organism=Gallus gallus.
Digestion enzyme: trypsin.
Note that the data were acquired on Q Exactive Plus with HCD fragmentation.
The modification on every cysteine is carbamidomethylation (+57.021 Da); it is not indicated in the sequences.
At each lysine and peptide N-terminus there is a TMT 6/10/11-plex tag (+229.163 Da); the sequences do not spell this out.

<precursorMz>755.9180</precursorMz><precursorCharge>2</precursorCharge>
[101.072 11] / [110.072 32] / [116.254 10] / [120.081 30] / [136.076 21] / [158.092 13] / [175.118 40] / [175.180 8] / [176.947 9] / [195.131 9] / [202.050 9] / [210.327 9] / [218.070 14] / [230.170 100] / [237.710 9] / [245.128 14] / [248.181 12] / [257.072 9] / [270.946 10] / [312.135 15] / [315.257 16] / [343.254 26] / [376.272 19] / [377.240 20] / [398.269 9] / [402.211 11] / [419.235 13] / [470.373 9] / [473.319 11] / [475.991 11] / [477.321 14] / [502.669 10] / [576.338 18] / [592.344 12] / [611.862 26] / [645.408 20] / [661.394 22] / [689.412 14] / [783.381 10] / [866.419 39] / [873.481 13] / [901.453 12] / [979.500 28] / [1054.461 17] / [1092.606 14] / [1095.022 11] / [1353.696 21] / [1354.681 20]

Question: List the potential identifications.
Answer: FLCTDLIPFR
How sure: 98%

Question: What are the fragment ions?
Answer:
120.081 → Imm-F
158.092 → y1-NH3
175.118 → y1
230.170 → tag ion
377.240 → b1
402.211 → y3-NH3
419.235 → y3
645.408 → y5
866.419 → b5
979.500 → b6
1092.606 → b7

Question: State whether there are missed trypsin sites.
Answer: Zero.

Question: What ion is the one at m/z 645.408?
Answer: The m/z 645.408 peak is y5, meaning the last 5 residues (LIPFR), charge 1+.

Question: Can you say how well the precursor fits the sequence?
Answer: That is an error of -0.1 ppm, since the calculated m/z is 755.9181.